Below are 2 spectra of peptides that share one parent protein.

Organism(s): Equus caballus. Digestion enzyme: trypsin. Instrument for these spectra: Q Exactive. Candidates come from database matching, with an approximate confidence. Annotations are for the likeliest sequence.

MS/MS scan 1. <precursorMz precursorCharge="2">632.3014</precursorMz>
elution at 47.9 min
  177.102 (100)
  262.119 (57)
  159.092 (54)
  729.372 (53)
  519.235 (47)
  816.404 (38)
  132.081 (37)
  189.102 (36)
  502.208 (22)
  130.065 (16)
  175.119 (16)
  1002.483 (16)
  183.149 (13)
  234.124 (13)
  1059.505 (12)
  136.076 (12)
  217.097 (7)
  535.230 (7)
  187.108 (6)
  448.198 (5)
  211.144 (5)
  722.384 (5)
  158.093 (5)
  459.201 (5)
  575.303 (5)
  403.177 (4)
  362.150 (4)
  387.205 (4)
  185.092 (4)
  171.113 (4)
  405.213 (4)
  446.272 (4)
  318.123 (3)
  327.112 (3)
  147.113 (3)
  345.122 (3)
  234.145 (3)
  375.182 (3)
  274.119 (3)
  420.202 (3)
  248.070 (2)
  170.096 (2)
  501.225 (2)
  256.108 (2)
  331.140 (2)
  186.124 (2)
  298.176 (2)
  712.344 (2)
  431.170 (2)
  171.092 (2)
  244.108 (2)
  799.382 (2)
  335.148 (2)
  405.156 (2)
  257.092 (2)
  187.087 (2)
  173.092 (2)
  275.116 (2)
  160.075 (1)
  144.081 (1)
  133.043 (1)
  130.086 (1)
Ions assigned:
175.119,y1
335.148,y2
519.235,y4
729.372,y6
816.404,y7
1002.483,y8
1059.505,y9
262.119,b2
448.198,b3
535.230,b4
158.093,y1-NH3
318.123,y2-NH3
405.156,y3-NH3
501.225,y4-H2O
502.208,y4-NH3
712.344,y6-NH3
799.382,y7-NH3
244.108,b2-H2O
177.102,a1
234.124,a2
420.202,a3
183.149,int. PI-CO
185.092,int. SP
211.144,int. PI
248.070,int. SC[Carbamidomethyl]
256.108,int. WS-H2O
274.119,int. WS
298.176,int. SPI
327.112,int. PSC[Carbamidomethyl]-H2O
331.140,int. GWS
345.122,int. PSC[Carbamidomethyl]
133.043,imm C(cam)
159.092,imm W
Top hit: [Carbamidomethyl]-FGWSPIPSC[Carbamidomethyl]R
Probability: 85%

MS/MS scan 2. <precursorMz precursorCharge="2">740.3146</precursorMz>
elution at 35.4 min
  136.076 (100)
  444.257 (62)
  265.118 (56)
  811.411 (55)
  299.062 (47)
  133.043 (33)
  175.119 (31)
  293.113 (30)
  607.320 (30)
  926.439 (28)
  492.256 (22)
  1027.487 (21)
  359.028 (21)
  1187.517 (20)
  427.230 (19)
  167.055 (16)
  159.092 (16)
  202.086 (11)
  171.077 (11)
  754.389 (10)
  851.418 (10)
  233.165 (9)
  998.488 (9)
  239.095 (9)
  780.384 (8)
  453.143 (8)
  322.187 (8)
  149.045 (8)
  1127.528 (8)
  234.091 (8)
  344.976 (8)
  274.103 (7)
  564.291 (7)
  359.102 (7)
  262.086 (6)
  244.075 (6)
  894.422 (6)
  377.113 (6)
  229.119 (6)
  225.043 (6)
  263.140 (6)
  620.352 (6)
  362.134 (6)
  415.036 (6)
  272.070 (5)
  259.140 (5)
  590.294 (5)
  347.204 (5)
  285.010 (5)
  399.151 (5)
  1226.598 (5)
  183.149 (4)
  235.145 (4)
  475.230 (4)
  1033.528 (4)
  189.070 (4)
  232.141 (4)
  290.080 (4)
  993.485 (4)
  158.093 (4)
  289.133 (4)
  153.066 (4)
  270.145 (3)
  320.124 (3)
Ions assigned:
175.119,y1
347.204,y3
444.257,y4
607.320,y5
754.389,y6
811.411,y7
926.439,y8
1027.487,y9
1187.517,y10
293.113,b2
453.143,b3
158.093,y1-NH3
259.140,y2-NH3
427.230,y4-NH3
590.294,y5-NH3
265.118,a2
234.091,int. C[Carbamidomethyl]T-CO
244.075,int. C[Carbamidomethyl]T-H2O
262.086,int. C[Carbamidomethyl]T
270.145,int. PAT
272.070,int. EC[Carbamidomethyl]-H2O
274.103,int. TN[Deamidated]G
290.080,int. EC[Carbamidomethyl]
320.124,int. N[Deamidated]GF
359.102,int. C[Carbamidomethyl]TN[Deamidated]-H2O
377.113,int. C[Carbamidomethyl]TN[Deamidated]
133.043,imm C(cam)
136.076,imm Y
Top hit: YEC[Carbamidomethyl]TN[Deamidated]GFYPATR
Probability: 99%

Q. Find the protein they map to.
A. Complement factor H (CFH, F7E3H8).

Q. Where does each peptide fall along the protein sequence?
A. FGWSPIPSCR (262-271), YECTNGFYPATR (300-311).

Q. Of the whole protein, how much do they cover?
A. The peptides include 22 of the 1192 residues of the protein (2%).